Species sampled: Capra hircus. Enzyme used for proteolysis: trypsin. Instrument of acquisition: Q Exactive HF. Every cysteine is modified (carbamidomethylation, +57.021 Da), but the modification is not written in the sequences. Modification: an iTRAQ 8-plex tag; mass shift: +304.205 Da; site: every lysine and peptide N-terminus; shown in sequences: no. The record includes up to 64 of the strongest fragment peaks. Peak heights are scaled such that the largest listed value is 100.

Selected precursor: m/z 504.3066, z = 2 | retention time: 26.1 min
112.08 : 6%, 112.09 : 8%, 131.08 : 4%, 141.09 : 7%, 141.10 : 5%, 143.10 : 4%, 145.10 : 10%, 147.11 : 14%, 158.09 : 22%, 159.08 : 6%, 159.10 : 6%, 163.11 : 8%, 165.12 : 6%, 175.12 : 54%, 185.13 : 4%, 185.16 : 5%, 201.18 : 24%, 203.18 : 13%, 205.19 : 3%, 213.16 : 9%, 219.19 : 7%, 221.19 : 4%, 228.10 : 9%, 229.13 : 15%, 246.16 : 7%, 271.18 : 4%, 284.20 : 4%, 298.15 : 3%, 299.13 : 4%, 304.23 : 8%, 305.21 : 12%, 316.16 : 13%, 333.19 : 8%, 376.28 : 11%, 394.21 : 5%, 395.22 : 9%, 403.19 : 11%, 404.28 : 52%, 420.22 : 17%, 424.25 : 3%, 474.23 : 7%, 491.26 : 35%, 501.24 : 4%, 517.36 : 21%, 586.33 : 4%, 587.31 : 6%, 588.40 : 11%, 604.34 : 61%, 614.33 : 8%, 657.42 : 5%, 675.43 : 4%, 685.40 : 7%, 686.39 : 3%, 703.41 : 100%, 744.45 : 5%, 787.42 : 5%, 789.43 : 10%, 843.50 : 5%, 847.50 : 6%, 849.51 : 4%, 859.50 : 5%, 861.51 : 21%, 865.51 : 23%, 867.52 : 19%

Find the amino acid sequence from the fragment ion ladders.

The precursor has m/z 504.3066 and charge 2+, which gives a neutral mass of 1006.599 Da.

y series (read from the C-terminus; start 19.018, water plus a proton):
y1 175.12: +156.10 = R
y2 246.16: +71.04 = A
y3 333.19: +87.03 = S
y4 420.22: +87.03 = S
y5 491.26: +71.04 = A
y6 604.34: +113.08 = L/I
MH+ minus the last y ion: 403.27 = V with the terminal +304.21

From the N-terminus, the b series, with one proton (1.007) as its origin:
b1 404.28: +403.27 = V with the terminal +304.21
b2 517.36: +113.08 = L/I
b3 588.40: +71.04 = A
b4 675.43: +87.03 = S
Going from the last b ion to the whole peptide (MH+ minus water): 314.17 = an unresolved gap

The matching sequence is VLASSAR, which has a calculated mass of 1006.608 Da. Note that the steps do not separate L from I.

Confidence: high
Peak assignments: immonium R-NH3 (112.09), AS-CO internal (131.08), y1-NH3+ (158.09), AS internal (159.08), y1+ (175.12), LA internal (185.13), y2-NH3+ (229.13), y2+ (246.16), y3-NH3+ (316.16), y3+ (333.19), a1+ (376.28), y4-NH3+ (403.19), b1+ (404.28), y4+ (420.22), y5-NH3+ (474.23), y5+ (491.26), b2+ (517.36), y6-H2O+ (586.33), y6-NH3+ (587.31), b3+ (588.40), y6+ (604.34), b4-H2O+ (657.42), b4+ (675.43), b5-H2O+ (744.45)